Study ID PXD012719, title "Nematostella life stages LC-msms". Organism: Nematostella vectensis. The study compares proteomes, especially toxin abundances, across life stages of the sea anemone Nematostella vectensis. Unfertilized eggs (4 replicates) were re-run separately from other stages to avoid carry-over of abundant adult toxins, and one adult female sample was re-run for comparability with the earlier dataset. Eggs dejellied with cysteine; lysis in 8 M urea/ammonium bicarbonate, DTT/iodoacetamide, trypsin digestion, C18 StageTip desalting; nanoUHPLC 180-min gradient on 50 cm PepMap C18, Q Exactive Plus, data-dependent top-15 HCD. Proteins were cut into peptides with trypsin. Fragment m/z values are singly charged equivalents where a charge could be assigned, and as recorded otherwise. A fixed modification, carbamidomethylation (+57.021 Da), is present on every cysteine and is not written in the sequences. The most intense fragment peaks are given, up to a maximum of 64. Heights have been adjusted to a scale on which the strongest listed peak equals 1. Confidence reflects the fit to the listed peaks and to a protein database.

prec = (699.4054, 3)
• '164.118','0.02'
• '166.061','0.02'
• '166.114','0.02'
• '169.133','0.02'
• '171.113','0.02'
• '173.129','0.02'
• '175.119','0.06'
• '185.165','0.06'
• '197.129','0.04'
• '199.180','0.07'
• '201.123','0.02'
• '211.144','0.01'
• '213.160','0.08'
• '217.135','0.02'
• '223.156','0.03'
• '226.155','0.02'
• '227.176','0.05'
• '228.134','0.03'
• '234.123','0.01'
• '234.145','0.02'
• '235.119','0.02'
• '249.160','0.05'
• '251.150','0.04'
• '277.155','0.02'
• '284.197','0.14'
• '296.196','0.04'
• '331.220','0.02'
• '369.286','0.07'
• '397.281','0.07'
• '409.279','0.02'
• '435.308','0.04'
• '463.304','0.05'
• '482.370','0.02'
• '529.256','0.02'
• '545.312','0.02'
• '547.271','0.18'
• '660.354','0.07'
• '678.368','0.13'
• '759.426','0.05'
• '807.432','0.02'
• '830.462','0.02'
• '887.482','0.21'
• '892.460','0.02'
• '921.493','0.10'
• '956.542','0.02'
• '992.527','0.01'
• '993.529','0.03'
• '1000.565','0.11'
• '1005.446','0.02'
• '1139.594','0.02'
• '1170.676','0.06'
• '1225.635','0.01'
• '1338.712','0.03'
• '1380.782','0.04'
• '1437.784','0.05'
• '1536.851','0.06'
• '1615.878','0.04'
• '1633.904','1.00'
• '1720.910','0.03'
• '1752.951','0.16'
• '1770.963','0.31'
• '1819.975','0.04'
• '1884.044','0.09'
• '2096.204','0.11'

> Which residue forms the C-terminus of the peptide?
The residue is arginine (R).

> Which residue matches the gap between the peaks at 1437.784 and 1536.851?
The gap is 99.067, which matches valine (V), residue mass 99.068.

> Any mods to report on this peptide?
No modification to report.

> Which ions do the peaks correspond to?
y2++ 166.114
internal PV-CO 169.133
y1+ 175.119
a2+ 185.165
internal PV 197.129
internal LI-CO 199.180
b2+ 213.160
internal IH-CO 223.156
internal LI 227.176
internal HP 235.119
internal IH 251.150
internal PVV 296.196
y2+ 331.220
internal PVVL 409.279
a4+ 435.308
b4+ 463.304
y5-H2O+ 660.354
y5+ 678.368
y7+ 892.460
y10+ 1225.635
y11+ 1338.712
y12+ 1437.784
y13+ 1536.851
y14+ 1633.904
y15-H2O+ 1752.951
y15+ 1770.963
y16+ 1884.044
precursor+ 2096.204

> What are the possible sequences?
VLIHPVVLFSVVDAFERR (99%)

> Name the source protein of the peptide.
Eukaryotic translation initiation factor 3 subunit F (NEMVEDRAFT_v1g230299, A7SIV6), residues 8 to 25.

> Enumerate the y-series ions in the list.
y1, y2, y5, y7, y10, y11, y12, y13, y14, y15 and y16.

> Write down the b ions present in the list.
b2 and b4.

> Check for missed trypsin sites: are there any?
The enzyme failed to cut after R17, giving a count of 1.